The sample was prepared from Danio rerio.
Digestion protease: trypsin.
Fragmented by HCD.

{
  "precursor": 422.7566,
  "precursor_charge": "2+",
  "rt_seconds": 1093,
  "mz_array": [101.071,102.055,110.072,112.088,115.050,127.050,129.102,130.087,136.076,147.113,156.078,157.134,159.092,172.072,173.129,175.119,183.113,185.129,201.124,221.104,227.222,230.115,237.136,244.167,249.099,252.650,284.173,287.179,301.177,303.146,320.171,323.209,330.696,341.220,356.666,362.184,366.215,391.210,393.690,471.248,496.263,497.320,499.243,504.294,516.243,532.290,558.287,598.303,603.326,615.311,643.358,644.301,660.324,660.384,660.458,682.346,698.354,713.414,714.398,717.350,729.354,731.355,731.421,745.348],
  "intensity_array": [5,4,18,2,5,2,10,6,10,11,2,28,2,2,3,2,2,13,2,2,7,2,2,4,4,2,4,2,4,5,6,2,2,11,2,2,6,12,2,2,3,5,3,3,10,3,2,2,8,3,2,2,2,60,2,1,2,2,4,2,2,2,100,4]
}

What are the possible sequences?
IAYRPPK - confident, 99%

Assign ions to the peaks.
112.09 = R-NH3 immonium, 129.10 = y1-H2O, 130.09 = y1-NH3, 136.08 = Y immonium, 147.11 = y1, 157.13 = a2, 185.13 = b2, 244.17 = y2, 252.65 = b4++, 301.18 = b5++, 320.17 = internal-YR, 323.21 = y3-H2O, 330.70 = y5++, 341.22 = y3, 366.22 = y6++, 391.21 = internal-AYR, 497.32 = y4, 504.29 = b4, 643.36 = y5-NH3, 660.38 = y5, 714.40 = y6-NH3, 731.42 = y6